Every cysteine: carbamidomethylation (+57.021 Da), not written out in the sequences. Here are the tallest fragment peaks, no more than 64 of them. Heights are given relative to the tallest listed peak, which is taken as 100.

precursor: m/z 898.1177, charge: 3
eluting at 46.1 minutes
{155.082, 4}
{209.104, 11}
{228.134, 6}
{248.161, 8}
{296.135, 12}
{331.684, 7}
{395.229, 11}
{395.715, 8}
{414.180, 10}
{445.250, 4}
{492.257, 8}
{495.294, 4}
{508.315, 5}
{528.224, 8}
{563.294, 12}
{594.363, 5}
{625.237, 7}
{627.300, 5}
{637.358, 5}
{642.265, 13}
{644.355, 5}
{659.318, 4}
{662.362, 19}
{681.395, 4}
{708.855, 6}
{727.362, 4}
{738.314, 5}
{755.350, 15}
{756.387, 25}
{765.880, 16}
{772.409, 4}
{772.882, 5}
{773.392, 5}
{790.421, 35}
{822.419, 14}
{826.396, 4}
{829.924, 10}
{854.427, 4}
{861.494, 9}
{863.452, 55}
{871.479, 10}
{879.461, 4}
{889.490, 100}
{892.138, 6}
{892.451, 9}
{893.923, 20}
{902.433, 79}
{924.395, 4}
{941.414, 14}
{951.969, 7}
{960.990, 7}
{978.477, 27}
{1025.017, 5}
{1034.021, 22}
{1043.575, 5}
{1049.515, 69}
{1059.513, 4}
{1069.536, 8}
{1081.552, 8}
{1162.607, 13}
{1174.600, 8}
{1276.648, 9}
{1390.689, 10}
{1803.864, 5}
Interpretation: AHSPVAVQVPGMQNNIADPEELFTK [99%]
Calculated monoisotopic mass: 2691.3327 Da
Bonds covered: 19 of 24
Stretches of unproven order: A1-H2, P4-V5, P10-G11, P19-E20, T24-K25
Peak identities:
PG internal	155.08
b2	209.10
VQ internal	228.13
y2	248.16
b3	296.14
b7(2+)	331.68
y3	395.23
b8(2+)	395.72
PGMQ internal	414.18
b9(2+)	445.25
b5	492.26
PVAVQ internal	495.29
y4	508.32
PGMQN internal	528.22
b6	563.29
PVAVQV internal	594.36
y5	637.36
PGMQNN internal	642.27
b7-18	644.36
b7	662.36
b14(2+)	708.86
b15(2+)	765.88
b8-18	772.41
b8-17	773.39
b8	790.42
b16(2+)	822.42
a9	861.49
y7	863.45
b9-18	871.48
b9	889.49
precursor-17(3+)	892.45
y16-17(2+)	893.92
y16(2+)	902.43
y17(2+)	951.97
y8	978.48
b11	1043.58
y9	1049.52
y10	1162.61
b12	1174.60
y11	1276.65
y12	1390.69
y16	1803.86

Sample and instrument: Sample conditions: run type: standard. The experiment used HCD for fragmentation. Sample: chemically synthesised peptides.